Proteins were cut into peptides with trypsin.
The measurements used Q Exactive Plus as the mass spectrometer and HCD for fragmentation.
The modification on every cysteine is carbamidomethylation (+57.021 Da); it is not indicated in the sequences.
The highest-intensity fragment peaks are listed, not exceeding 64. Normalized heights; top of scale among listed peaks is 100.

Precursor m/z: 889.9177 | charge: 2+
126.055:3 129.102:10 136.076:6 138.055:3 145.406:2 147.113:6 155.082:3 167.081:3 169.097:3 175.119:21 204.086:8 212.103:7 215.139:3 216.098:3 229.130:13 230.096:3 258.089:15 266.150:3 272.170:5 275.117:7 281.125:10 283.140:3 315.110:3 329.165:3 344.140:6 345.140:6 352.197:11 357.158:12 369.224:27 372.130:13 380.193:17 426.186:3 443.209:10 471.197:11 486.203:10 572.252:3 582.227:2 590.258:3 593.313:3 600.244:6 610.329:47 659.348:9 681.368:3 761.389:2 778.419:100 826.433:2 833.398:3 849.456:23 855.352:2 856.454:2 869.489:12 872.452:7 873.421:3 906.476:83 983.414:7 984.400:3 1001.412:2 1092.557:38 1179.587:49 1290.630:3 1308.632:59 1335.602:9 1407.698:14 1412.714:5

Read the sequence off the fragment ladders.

The neutral mass of the precursor (m/z 889.9177, 2+) is 1777.821 Da.

y series, C-terminal residue first, counted from water plus a proton (19.018):
y1 175.119: +156.101 = R
y2 272.170: +97.051 = P
y3 369.224: +97.054 = P
y ion 610.329: +241.105 = a stretch of undetermined residues
y ion 681.368: +71.039 = A
y ion 778.419: +97.051 = P
y ion 849.456: +71.037 = A
y ion 906.476: +57.020 = G
y ion 1092.557: +186.081 = W
y ion 1179.587: +87.030 = S
y ion 1308.632: +129.045 = E
y ion 1407.698: +99.066 = V
What is left from the last y ion to MH+: 371.13 = a stretch of undetermined residues

b series from the N-terminal end, starting value H+ (1.007):
b ion 212.103: +211.096 = a gap (could be N + P, in either order)
b ion 372.130: +160.027 = C(+57.02)
b ion 471.197: +99.067 = V
b ion 600.244: +129.047 = E
b ion 1001.412: +401.168 = a stretch of undetermined residues

These singly charged ions give only part of the sequence: [211.096]CVESWGAPA[241.105]PPR.

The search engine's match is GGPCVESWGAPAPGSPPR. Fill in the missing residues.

211.096 Da is GGP, whose residues add up to 211.096.
241.105 Da is PGS, whose residues add up to 241.106.
Calculated mass 1777.821 Da; observed 1777.821 Da.

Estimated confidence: 0.99
Peaks accounted for:
175.119  y1
272.170  y2
369.224  y3
610.329  y6
681.368  y7
778.419  y8
849.456  y9
906.476  y10
1092.557  y11
1179.587  y12
1308.632  y13
1407.698  y14
212.103  b3
372.130  b4
471.197  b5
600.244  b6
1001.412  b10
352.197  y3-NH3
761.389  y8-NH3
1290.630  y13-H2O
582.227  b6-H2O
855.352  b8-H2O
344.140  a4
443.209  a5
572.252  a6
155.082  internal-GP
169.097  internal-AP
230.096  internal-PC-CO
258.089  internal-PC
266.150  internal-PAP
315.110  internal-GPC
357.158  internal-PCV
486.203  internal-PCVE